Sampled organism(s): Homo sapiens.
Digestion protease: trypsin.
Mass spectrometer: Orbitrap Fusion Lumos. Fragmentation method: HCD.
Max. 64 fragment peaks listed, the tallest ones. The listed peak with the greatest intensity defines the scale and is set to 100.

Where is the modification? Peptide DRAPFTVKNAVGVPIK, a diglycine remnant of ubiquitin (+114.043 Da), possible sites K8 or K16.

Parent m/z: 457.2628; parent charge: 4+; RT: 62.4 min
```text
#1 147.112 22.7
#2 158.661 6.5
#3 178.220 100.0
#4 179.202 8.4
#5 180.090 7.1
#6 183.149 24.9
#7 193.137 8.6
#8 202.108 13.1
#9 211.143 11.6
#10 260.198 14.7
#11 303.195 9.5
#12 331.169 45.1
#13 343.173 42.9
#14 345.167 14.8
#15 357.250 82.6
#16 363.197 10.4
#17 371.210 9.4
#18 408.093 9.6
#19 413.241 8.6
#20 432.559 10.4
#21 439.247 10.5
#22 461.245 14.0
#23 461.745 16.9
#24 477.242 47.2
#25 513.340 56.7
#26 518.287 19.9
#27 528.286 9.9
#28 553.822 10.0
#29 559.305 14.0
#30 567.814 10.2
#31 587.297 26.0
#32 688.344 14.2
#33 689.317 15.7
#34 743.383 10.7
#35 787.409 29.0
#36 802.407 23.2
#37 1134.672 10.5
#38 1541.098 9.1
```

Localized to K8: DRAPFTVK(gg)NAVGVPIK. y1 at 147.112, y3 at 357.250 and y5 at 513.340 can be explained by K8 but not by K16.

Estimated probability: 99%
Labelled peaks:
147.112	y1
260.198	y2
357.250	y3
513.340	y5
343.173	b3
587.297	b5
688.344	b6
787.409	b7